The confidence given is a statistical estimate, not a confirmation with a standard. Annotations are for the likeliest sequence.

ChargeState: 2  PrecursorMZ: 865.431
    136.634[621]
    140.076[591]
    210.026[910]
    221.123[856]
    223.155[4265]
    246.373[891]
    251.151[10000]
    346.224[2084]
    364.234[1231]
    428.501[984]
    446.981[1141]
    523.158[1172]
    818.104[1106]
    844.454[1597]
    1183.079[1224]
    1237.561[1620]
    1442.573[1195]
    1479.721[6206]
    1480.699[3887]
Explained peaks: b2 at 251.151, y12 at 1479.721, a2 at 223.155, b3-H2O at 346.224, y10 at 1237.561, y7 at 844.454, b3 at 364.234
Possible identities:
#1 HLLEYDDVANEQRK (good, 90%)
Chemical formula: C74H116N22O26
Calculated mass: 1728.8431 Da
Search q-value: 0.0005
Protein's organism: Helicobacter pylori
Neutral mass: 1728.847 Da

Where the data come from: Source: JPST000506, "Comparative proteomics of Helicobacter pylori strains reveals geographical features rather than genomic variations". The sample was digested using trypsin.